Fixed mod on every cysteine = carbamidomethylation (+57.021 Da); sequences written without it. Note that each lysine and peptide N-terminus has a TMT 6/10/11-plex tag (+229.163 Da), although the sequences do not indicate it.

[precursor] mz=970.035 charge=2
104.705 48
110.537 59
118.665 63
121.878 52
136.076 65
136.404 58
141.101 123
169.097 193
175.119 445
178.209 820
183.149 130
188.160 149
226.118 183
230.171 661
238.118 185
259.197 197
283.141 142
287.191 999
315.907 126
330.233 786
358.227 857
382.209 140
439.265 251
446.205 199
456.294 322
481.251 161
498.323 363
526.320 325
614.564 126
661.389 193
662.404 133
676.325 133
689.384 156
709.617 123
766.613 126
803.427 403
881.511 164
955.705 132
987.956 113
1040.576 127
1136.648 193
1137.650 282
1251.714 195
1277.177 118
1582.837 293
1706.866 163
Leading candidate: GAPAYNPTGPQVTPLAR (99%)
Chemical formula: C84[13C]4H140N23[15N]O25 | Theoretical neutral mass: 1938.0526 Da | Matched intensity: 65% | Bond coverage: 8 of 16 | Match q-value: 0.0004 | Source protein: LIM domain-binding protein 3 (Ldb3, Q9JKS4) | Residues: 513-529 | Protein's organism: Mus musculus | Order not shown by the fragments: P3-A4, P7-G9, P10-T13, P14-A16
Fragment annotation:
287.191: b1+
358.227: b2+
330.233: a2+
230.171: tag ion
175.119: y1+
803.427: b6+
498.323: a4+
526.320: b4+
456.294: y4+
439.265: y4-NH3+
446.205: int(PAYN)
259.197: a1+
661.389: a5+
169.097: int(AP)
1136.648: y11+
226.118: int(PQ)
881.511: y8+
689.384: b5+
283.141: int(GPQ)
382.209: int(GPQV)
141.101: int(AP-CO)
136.076: Y immonium

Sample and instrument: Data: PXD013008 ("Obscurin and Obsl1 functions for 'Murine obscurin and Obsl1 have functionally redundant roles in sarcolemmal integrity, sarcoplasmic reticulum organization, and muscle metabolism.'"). Derived from Mus musculus. The study asks what unique and redundant roles obscurin and its homolog Obsl1 play in skeletal muscle, using obscurin knockout, muscle-specific Obsl1 knockout and double knockout mice. Tibialis anterior and soleus muscle proteomes were compared between control and knockout genotypes using isobaric labelling with all genotypes multiplexed in one set per muscle. The sample: run type: fraction series; material: soleus muscle. The protein sample was treated with trypsin for digestion. Peptides were fragmented with HCD and the spectra were recorded on LTQ Orbitrap Elite.